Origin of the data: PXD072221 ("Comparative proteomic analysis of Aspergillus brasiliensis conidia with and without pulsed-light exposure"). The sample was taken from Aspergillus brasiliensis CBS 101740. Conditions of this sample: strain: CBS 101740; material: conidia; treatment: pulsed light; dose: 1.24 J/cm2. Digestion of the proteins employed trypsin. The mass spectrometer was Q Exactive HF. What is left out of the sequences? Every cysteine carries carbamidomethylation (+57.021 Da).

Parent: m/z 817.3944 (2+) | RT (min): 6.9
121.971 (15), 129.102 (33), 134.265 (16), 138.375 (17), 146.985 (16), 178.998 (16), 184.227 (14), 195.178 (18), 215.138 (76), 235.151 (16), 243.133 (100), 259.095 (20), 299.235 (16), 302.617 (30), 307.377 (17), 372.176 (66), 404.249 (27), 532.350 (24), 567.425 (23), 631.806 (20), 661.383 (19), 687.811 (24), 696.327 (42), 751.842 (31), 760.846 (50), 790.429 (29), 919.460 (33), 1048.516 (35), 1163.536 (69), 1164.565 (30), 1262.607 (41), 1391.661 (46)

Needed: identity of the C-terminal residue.
Residue: lysine (K).

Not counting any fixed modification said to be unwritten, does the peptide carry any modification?
Negative.

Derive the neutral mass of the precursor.
1632.774 Da, found by subtracting 1.00728 from the m/z and multiplying the difference by 2.

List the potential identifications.
IEEVDEEEEKKEK
Match confidence: 0.99

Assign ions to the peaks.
{"y1-H2O+": 129.102, "a2+": 215.138, "b2+": 243.133, "b3+": 372.176, "y3+": 404.249, "y4+": 532.350, "y10++": 631.806, "y5+": 661.383, "y11-NH3++": 687.811, "y11++": 696.327, "y12-H2O++": 751.842, "y12++": 760.846, "y6+": 790.429, "y7+": 919.460, "y8+": 1048.516, "y9+": 1163.536, "y10+": 1262.607, "y11+": 1391.661}

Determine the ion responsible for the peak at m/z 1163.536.
Ion y9+ is the peak at m/z 1163.536: the last 9 residues (DEEEEKKEK), charge 1+.

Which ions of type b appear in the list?
b2 and b3.

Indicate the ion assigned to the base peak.
m/z 243.133 = b2+; the first 2 residues (IE), charge 1+.